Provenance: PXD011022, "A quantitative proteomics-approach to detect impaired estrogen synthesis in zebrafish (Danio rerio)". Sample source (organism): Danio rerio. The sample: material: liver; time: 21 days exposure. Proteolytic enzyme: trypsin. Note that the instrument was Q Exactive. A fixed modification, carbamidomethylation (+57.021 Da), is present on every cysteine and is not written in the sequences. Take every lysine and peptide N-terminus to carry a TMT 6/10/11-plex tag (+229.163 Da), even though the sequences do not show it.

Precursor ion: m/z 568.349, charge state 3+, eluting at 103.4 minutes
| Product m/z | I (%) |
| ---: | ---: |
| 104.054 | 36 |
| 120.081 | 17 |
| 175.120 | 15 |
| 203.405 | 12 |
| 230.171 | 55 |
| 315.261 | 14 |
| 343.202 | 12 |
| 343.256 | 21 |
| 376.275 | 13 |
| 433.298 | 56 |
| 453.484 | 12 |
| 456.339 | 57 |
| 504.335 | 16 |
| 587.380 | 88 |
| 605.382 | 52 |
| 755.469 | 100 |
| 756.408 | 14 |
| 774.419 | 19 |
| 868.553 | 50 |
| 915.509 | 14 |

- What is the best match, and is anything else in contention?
  ILMPALMVTAGK - firm

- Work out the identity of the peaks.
  * 376.28 = y1
* 433.30 = y2
* 504.34 = y3
* 605.38 = y4
* 343.26 = b1
* 456.34 = b2
* 587.38 = b3
* 755.47 = b5
* 868.55 = b6
* 315.26 = a1
* 104.05 = imm(M)
* 230.17 = cleaved tag

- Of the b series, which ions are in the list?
  b1, b2, b3, b5 and b6.

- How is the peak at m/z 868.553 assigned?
  m/z: 868.553 | Ion: b6 | Description: the first 6 residues (ILMPAL), charge 1+